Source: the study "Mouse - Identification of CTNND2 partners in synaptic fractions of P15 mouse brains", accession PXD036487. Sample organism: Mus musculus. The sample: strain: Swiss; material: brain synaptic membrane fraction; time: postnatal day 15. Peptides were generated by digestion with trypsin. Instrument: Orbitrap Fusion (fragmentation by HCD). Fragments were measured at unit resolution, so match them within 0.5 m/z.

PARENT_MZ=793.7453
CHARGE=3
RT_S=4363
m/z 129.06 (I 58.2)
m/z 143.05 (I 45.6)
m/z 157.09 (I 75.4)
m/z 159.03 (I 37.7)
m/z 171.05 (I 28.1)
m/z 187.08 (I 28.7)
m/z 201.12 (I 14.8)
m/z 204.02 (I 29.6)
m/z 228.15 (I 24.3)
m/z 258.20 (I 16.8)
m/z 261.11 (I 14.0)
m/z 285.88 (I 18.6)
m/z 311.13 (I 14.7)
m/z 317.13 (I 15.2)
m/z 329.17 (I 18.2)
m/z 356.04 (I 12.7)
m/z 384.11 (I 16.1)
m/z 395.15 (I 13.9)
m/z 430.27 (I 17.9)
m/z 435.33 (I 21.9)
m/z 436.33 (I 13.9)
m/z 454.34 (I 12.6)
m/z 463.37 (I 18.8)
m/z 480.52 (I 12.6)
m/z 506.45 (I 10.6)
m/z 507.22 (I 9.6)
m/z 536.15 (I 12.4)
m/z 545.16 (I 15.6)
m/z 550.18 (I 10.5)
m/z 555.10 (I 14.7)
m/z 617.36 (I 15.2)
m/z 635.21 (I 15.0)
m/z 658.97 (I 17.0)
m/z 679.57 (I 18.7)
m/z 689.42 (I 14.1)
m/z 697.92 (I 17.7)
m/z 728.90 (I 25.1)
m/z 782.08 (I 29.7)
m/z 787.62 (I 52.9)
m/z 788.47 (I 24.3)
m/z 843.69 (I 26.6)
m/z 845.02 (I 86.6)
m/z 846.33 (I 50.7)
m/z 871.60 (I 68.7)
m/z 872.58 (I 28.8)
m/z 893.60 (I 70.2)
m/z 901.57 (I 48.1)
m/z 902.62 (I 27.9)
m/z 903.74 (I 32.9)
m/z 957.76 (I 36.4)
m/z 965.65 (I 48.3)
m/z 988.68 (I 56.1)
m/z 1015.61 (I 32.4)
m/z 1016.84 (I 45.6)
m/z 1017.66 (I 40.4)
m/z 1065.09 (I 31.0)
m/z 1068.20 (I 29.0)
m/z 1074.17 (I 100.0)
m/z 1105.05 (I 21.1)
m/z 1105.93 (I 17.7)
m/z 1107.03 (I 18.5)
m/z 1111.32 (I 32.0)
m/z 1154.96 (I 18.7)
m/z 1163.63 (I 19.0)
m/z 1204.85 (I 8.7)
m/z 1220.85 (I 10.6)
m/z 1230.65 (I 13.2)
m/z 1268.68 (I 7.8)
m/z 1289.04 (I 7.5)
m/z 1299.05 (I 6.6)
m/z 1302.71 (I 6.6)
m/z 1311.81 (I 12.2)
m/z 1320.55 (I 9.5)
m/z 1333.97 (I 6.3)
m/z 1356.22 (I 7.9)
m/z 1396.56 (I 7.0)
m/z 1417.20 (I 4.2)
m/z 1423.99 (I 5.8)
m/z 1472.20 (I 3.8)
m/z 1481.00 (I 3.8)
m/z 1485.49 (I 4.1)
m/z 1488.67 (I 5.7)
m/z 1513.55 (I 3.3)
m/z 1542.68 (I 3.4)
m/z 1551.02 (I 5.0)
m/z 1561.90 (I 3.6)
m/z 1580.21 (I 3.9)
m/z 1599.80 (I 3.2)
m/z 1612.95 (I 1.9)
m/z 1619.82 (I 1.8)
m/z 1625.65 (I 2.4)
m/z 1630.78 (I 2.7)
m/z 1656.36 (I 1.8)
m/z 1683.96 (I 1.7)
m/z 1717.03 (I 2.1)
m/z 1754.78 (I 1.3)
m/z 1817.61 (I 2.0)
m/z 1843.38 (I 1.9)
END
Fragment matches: 204.02 y2 +GK; 317.13 y3 +L; 430.27 y4 +I; 871.60 y8; 1311.81 y12; 845.02 y15(2+) +TFE; 901.57 y16(2+) +L; 965.65 y17(2+) +Q; 1016.84 y18(2+) +C; 1111.32 y20(2+) +ST; 1154.96 y21(2+) +S; 159.03 b2 +AS; 129.06 y1-H2O; 187.08 y2-NH3; 228.15 b3-H2O; 329.17 b4-H2O; 550.18 a6 or y10(2+); 787.62 p-H2O(3+); 872.58 y8 isotope
Matches:
#1 ASSTCQLTFENVKVPETNILGK [very strong]
Modified residues: none; Formula: C103H171N27O35S; Monoisotopic mass: 2378.2152 Da; Explained intensity: 33%; Backbone bonds with an ion: 11 of 21; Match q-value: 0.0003; Protein's organism: Mus musculus